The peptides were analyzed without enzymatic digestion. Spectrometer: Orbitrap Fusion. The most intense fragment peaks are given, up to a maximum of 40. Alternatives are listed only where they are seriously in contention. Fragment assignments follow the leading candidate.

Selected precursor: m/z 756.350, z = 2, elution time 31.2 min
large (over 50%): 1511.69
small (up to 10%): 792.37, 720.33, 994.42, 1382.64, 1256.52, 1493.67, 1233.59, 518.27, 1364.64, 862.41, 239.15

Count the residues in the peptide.
It contains 13 residues.

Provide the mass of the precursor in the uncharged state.
Applying (m/z − 1.00728) × 2 yields 1510.685 Da.

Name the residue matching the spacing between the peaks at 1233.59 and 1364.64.
Gap: 131.05 | Match: methionine (M) | Residue mass: 131.04

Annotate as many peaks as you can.
y7: 792.37
y9 +SD: 994.42
y11 +FD: 1256.52
b4: 518.27
b6 +SD: 720.33
b8 +AA: 862.41
b11 +SQR: 1233.59
b12 +M: 1364.64
b2-NH3: 239.15
precursor: 1511.69

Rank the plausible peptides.
VRFDSDAASQRME (prob. 0.99)

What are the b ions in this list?
b4, b6, b8, b11 and b12.

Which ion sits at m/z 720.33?
You are looking at b6 at m/z 720.33, which corresponds to the first 6 residues (VRFDSD), charge 1+.

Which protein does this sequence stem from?
HLA class I histocompatibility antigen, A alpha chain (HLA-A, P04439), residues 58 to 70.